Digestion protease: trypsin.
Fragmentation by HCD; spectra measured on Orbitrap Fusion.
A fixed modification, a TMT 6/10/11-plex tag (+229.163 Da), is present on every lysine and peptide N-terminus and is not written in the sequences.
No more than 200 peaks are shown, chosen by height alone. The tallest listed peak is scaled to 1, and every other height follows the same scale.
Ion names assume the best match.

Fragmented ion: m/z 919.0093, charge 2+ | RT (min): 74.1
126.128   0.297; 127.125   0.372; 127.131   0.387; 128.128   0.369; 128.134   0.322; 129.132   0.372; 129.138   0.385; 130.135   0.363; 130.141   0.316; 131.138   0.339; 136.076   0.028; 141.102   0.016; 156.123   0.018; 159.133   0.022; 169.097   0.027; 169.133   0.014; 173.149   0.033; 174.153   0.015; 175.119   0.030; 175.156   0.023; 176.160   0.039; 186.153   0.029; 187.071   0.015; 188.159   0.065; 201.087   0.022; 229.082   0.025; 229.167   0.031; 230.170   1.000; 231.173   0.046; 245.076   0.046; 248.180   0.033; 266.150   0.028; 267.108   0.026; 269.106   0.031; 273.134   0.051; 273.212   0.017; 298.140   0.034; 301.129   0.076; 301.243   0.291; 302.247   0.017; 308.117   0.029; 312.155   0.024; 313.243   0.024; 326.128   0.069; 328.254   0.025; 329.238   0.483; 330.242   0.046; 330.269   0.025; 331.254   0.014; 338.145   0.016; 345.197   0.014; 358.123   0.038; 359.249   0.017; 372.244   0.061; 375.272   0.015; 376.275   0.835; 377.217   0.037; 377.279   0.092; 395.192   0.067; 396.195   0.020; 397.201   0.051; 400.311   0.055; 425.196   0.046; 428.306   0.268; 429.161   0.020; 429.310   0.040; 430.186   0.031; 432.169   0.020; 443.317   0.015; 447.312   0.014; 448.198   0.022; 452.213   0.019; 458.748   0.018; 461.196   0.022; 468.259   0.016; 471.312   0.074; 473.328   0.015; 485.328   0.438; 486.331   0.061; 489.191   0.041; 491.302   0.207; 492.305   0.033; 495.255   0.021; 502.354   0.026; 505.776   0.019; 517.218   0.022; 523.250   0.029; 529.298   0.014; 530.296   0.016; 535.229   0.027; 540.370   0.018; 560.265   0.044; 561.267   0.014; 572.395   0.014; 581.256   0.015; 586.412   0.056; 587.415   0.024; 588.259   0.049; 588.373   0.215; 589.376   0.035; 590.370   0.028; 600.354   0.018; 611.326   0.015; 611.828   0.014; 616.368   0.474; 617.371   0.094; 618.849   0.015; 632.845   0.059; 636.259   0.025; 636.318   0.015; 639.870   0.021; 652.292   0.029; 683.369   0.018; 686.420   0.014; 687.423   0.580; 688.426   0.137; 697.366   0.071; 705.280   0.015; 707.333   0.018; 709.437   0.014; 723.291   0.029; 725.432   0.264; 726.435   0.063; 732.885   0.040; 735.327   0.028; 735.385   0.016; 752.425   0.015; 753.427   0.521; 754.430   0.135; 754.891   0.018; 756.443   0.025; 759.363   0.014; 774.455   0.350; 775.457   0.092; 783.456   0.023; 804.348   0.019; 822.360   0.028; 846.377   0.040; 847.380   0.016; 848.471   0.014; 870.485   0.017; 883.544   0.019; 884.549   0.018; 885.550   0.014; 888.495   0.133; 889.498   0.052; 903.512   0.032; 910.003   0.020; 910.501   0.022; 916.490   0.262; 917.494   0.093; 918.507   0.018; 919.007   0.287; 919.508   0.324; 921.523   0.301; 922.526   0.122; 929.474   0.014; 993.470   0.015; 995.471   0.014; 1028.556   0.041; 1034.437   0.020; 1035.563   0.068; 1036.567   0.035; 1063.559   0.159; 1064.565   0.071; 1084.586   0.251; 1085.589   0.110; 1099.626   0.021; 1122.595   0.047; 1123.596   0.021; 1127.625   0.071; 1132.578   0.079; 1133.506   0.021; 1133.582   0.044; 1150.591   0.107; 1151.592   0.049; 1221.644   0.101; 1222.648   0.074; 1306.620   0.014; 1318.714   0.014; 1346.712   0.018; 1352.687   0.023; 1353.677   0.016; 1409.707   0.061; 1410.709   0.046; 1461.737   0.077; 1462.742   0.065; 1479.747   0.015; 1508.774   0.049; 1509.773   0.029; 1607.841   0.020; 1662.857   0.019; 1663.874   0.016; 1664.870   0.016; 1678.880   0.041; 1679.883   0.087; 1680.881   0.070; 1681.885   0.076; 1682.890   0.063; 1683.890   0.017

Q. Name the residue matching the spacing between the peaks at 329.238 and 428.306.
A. The spacing of 99.068 matches valine (V), whose residue mass is 99.068.

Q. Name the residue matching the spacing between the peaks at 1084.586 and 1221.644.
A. gap=137.058; residue=histidine (H); residue mass=137.059

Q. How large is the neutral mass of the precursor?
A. From (m/z − 1.00728) × 2 we get 1836.004 Da.

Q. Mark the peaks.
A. 126.128: reporter ion | 127.125: reporter ion | 127.131: reporter ion | 128.128: reporter ion | 128.134: reporter ion | 129.132: reporter ion | 129.138: reporter ion | 130.135: reporter ion | 130.141: reporter ion | 131.138: reporter ion | 136.076: imm. Y | 230.170: intact tag | 231.173: intact tag+i | 269.106: int. MH | 273.134: int. HY-CO | 301.129: int. HY | 301.243: a1 | 302.247: a1+i | 312.155: int. PVD | 326.128: int. GMH | 329.238: b1 | 330.242: b1+i | 359.249: y1-NH3 | 376.275: y1 | 377.279: y1+i | 400.311: a2 | 425.196: int. VGMH | 428.306: b2 | 429.310: b2+i | 432.169: int. MHY | 448.198: int. HYF | 458.748: b6(2+) | 485.328: b3 | 486.331: b3+i | 489.191: int. GMHY | 491.302: y2 | 492.305: y2+i | 535.229: int. HYFS | 588.373: a4 | 589.376: a4+i | 590.370: y3 | 611.326: y8(2+) | 611.828: y8(2+)+i | 616.368: b4 | 617.371: b4+i | 687.423: y4 | 688.426: y4+i | 725.432: a5 | 726.435: a5+i | 753.427: b5 | 754.430: b5+i | 754.891: y11(2+) | 756.443: y5-H2O | 774.455: y5 | 775.457: y5+i | 888.495: a6 | 889.498: a6+i | 903.512: y6-H2O | 910.003: precursor-H2O(2+) | 910.501: precursor-H2O(2+)+i | 916.490: b6 | 917.494: b6+i | 919.007: precursor(2+) | 919.508: precursor(2+)+i | 921.523: y6 | 922.526: y6+i | 1035.563: a7 | 1036.567: a7+i | 1063.559: b7 | 1064.565: b7+i | 1084.586: y7 | 1085.589: y7+i | 1122.595: a8 | 1123.596: a8+i | 1132.578: b8-H2O | 1133.582: b8-H2O+i | 1150.591: b8 | 1151.592: b8+i | 1221.644: y8 | 1222.648: y8+i | 1318.714: a10 | 1346.712: b10 | 1352.687: y9 | 1409.707: y10 | 1410.709: y10+i | 1461.737: b11 | 1462.742: b11+i | 1508.774: y11 | 1509.773: y11+i

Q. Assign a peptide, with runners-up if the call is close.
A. VVGMHYFSPVDK
Estimated probability: 0.99
Close rivals: none